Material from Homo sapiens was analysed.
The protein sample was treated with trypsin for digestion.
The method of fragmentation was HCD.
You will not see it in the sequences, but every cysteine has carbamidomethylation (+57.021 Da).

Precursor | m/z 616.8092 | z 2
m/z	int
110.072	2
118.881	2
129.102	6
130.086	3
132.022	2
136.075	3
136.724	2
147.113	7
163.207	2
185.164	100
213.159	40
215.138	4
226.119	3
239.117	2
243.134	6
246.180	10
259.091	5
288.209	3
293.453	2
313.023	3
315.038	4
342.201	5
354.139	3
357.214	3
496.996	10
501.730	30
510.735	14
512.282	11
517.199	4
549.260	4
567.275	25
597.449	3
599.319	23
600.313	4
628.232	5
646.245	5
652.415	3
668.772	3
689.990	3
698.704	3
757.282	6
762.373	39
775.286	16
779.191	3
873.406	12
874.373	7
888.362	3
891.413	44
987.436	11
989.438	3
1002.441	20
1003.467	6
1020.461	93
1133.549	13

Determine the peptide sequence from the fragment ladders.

In neutral form, the 2+ precursor at m/z 616.8092 has a mass of 1231.604 Da.

y ions: C-terminus first, starting mass water plus a proton (19.018):
y1 147.113: +128.095 = K
y2 246.180: +99.067 = V
y4 512.282: +266.102 = maybe E + H; order not shown
y5 599.319: +87.037 = S
y6 762.373: +163.054 = Y
y7 891.413: +129.040 = E
y8 1020.461: +129.048 = E
y9 1133.549: +113.088 = L/I
Difference between MH+ and the last y ion: 99.06 = V

b series, N-terminal residue first, counted from a proton (1.007):
b2 213.159: +212.152 = maybe L/I + V; order not shown
b3 342.201: +129.042 = E
b? 987.436: +645.235 = residues not identified by this step
MH+ less water exceeds the last b ion by 227.16, corresponding to maybe K + V; order not shown

Partial sequence: VLEEYS[266.102]VK. I and L are not distinguished.

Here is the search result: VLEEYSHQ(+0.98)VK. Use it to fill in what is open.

266.102: HQ(+0.98), 266.102 by calculation
Total: 1231.608 Da calculated, 1231.604 Da from the precursor.

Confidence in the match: high, 99%
Identified fragments: {"110.072": "immonium H", "129.102": "y1-H2O", "130.086": "y1-NH3", "136.075": "immonium Y", "147.113": "y1", "185.164": "a2", "213.159": "b2", "215.138": "internal-LE-CO", "243.134": "internal-LE", "246.180": "y2", "259.091": "internal-EE", "342.201": "b3", "354.139": "internal-SHQ(+0.98)", "357.214": "y3-H2O", "501.730": "y8-H2O^2+", "510.735": "y8^2+", "512.282": "y4", "517.199": "internal-EYSH", "567.275": "y9^2+", "599.319": "y5", "762.373": "y6", "873.406": "y7-H2O", "891.413": "y7", "987.436": "b8", "1002.441": "y8-H2O", "1020.461": "y8", "1133.549": "y9"}